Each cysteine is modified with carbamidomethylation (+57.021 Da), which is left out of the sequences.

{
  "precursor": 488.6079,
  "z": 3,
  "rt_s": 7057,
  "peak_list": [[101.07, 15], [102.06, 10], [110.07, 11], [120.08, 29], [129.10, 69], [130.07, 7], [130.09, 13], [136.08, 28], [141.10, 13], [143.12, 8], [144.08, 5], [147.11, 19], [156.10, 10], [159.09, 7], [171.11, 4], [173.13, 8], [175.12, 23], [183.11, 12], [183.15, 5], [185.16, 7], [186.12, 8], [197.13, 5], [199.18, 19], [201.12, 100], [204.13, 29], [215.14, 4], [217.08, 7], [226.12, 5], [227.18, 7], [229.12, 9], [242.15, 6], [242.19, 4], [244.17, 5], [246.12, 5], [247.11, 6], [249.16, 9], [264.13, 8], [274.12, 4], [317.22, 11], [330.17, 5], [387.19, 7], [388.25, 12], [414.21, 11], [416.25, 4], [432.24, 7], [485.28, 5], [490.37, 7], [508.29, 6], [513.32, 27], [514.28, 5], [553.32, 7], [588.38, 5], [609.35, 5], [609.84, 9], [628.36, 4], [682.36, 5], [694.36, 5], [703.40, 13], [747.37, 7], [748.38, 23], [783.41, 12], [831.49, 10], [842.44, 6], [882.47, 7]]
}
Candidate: DIQYLKDSLALGK
Chance of being right: 99%
Modified residues: none
Chemical formula: C66H110N16O21
Monoisotopic mass: 1462.8031 Da
Observed mass: 1462.802 Da
Residues the ladder does not order: D1-I2, Q3-L5, S8-L9
Assignments:
  147.11 y1
  204.13 y2
  317.22 y3
  388.25 y4
  588.38 y6
  703.40 y7
  831.49 y8
  416.25 y8^2
  229.12 b2
  129.10 y1-H2O
  130.09 y1-NH3
  186.12 y2-H2O
  609.35 y11-H2O^2
  609.84 y11-NH3^2
  201.12 a2
  242.15 int ALG
  387.19 int DSLA
  101.07 immonium Q
  136.08 immonium Y

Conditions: The sample derives from Homo sapiens. Experimental condition: material: peripheral blood mononuclear cells; treatment: untreated control; extract: cytoplasmic proteins; method: LC-MS/MS, Q Exactive. Proteolysis was carried out with trypsin. Fragmented using HCD.